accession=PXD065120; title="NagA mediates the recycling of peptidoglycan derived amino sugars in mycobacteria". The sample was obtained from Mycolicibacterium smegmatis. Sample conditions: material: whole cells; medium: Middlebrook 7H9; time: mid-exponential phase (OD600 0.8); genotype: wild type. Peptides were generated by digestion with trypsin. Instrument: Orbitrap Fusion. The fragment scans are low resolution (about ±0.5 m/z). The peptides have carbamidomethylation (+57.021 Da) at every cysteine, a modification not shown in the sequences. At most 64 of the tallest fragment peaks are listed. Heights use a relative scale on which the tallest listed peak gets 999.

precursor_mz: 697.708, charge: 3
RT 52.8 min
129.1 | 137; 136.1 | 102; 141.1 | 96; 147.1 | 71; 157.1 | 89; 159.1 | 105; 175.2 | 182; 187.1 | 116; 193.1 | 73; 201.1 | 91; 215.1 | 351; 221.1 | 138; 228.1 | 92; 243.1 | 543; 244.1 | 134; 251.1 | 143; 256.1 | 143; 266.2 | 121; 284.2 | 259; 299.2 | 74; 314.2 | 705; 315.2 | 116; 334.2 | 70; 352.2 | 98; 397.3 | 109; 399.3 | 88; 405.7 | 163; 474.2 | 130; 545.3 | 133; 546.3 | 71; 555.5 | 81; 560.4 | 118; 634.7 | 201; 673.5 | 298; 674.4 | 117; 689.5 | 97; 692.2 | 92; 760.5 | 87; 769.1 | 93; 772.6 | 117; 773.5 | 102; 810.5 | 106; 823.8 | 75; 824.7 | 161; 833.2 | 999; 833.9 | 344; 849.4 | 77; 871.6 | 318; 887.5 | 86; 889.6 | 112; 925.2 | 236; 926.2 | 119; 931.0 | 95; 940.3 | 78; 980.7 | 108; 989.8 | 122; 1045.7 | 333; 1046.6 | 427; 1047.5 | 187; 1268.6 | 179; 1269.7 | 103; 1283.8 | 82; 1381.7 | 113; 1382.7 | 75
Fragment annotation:
- y1-18, 129.1
- y1, 147.1
- a2, 215.1
- b2, 243.1
- y2-18, 266.2
- y2, 284.2
- b3, 314.2
- y3, 397.3
- a4, 399.3
- b8, 810.5
- y14-18^2+, 823.8
- y14^2+, 833.2
- y7-18, 849.4
- y15^2+, 889.6
- y16^2+, 925.2
- y17-18^2+, 980.7
- y17^2+, 989.8
Rank 1: IEALPASQREEIIEDLHK
Probability correct: 0.90
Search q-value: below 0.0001; Residues whose order the peaks leave open: P5-Q8, R9-D15